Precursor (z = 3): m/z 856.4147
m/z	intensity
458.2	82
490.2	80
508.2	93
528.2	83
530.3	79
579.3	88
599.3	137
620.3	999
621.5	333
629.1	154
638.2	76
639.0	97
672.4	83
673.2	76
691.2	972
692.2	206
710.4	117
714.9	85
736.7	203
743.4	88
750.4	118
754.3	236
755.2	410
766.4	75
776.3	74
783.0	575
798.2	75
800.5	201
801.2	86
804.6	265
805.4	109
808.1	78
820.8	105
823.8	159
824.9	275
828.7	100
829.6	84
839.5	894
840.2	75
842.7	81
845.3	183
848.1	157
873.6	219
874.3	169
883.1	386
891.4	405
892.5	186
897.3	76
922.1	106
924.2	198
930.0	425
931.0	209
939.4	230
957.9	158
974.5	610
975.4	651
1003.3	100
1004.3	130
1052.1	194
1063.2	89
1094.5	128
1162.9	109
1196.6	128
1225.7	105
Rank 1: IEHSTERNSSDSYGLSIAGANSGSK
Reliability: 99%
Explained intensity: 39%
Bonds covered: 9 of 24
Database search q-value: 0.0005
Annotation: 620.3 = y7, 621.5 = y7 iso1, 672.4 = b12^2, 691.2 = y8, 692.2 = y8 iso1, 801.2 = y17^2, 804.6 = y9, 805.4 = y9 iso1, 891.4 = y10, 892.5 = y10 iso1, 930.0 = b17-H2O^2, 939.4 = b17^2 or a8, 974.5 = b18^2, 1003.3 = b19^2, 1094.5 = y22^2, 1162.9 = y23^2

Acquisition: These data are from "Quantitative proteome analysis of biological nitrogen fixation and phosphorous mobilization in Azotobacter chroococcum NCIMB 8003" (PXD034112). Conditions of this sample: organism: Azotobacter chroococcum; strain: NCIMB 8003; material: cells. Digested with trypsin. Instrument used: Orbitrap Fusion. Fragmentation used: CID. MS2 resolution: low (0.5 m/z tolerance).